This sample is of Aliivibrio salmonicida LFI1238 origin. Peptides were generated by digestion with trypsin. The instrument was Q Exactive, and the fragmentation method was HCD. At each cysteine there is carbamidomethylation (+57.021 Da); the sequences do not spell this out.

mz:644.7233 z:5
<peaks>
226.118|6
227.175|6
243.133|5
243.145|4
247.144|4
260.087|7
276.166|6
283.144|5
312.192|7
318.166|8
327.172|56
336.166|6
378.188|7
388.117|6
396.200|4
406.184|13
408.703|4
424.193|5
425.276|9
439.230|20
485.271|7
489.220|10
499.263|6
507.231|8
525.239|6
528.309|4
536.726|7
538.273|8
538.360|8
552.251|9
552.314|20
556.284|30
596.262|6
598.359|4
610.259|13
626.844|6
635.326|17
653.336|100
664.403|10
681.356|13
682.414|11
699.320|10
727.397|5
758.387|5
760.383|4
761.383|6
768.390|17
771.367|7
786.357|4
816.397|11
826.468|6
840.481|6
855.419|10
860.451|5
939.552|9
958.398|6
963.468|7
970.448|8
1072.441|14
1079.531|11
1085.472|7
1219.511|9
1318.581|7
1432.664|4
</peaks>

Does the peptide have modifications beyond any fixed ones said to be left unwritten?
No reportable modification.

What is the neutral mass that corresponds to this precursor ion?
Subtract 1.00728 from the m/z and multiply the result by 5: 3218.580 Da.

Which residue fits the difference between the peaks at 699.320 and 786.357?
The interval measures 87.037 and matches serine (S), residue mass 87.032.

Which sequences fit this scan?
- ATNHQFSGDNFVLLENKIEVFYPGGGHTK: 0.99

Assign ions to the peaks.
* 227.18 = int LL
* 243.13 = int LE
* 243.15 = int NK
* 247.14 = int FV
* 260.09 = int SGD
* 318.17 = y7-H2O^2+
* 327.17 = y7^2+
* 396.20 = a4
* 406.18 = b4-H2O
* 408.70 = y8^2+
* 424.19 = b4
* 485.27 = int LENK
* 499.26 = y5
* 507.23 = int PGGGHT
* 536.73 = b10^2+
* 538.27 = y6-H2O
* 552.25 = b5
* 556.28 = y6
* 610.26 = b11^2+
* 635.33 = y7-H2O
* 653.34 = y7
* 699.32 = b6
* 786.36 = b7
* 816.40 = y8
* 958.40 = b9
* 963.47 = y9
* 1072.44 = b10
* 1079.53 = b19^2+
* 1219.51 = b11
* 1318.58 = b12

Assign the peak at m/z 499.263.
The ion observed at m/z 499.263 is y5. It represents the last 5 residues (GGHTK), charge 1+.

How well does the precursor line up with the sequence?
+0.5 ppm, based on a calculated m/z of 644.7230.